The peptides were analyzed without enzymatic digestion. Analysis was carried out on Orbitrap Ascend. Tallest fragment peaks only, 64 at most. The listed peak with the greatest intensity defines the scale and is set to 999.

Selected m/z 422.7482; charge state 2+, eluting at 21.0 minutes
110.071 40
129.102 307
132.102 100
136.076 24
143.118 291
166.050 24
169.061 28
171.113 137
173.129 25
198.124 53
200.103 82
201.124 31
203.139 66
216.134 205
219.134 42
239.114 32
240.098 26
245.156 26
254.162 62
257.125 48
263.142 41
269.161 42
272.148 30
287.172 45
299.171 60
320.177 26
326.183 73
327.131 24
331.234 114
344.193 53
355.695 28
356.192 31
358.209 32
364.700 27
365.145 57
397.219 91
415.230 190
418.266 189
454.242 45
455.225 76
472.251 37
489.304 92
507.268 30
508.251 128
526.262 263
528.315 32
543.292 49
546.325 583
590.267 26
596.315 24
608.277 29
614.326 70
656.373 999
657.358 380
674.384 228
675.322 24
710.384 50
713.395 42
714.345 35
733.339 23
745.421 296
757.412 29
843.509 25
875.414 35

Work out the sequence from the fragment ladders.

The precursor at m/z 422.7482 with charge 2+ has a neutral mass of 843.482 Da.

Starting from water plus a proton (19.018), the y series reads from the C-terminus:
y1 132.102: +113.084 = L/I
y2 203.139: +71.037 = A
y3 331.234: +128.095 = K
y4 418.266: +87.032 = S
y5 489.304: +71.038 = A
y6 546.325: +57.021 = G
y7 674.384: +128.059 = Q
y8 745.421: +71.037 = A
The whole peptide (MH+) lies 99.07 above the last y ion, matching V

Starting from a proton (1.007), the b series reads from the N-terminus:
b2 171.113: +170.106 = a gap consistent with A + V, or G + L/I
b3 299.171: +128.058 = Q
b4 356.192: +57.021 = G
b 713.395: +357.203 = residues left unassigned
(MH+ - H2O) less the final b ion: 113.08 = L/I

The matching sequence is VAQGASKAL, which has a calculated mass of 843.481 Da. The masses do not tell L from I, so that choice is not read from the ladders.

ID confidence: 99%
Peaks accounted for: 132.102 y1 | 143.118 a2 | 171.113 b2 | 198.124 int(SK-H2O) | 200.103 int(AQ) | 201.124 y4-NH3++ | 203.139 y2 | 216.134 int(SK) | 245.156 y5++ | 257.125 int(AQG) | 269.161 int(ASK-H2O) | 287.172 int(ASK) | 299.171 b3 | 331.234 y3 | 344.193 int(GASK) | 356.192 b4 | 358.209 int(ASKA) | 364.700 y8-NH3++ | 418.266 y4 | 489.304 y5 | 528.315 y6-H2O | 546.325 y6 | 656.373 y7-H2O | 657.358 y7-NH3 | 674.384 y7 | 713.395 b8 | 745.421 y8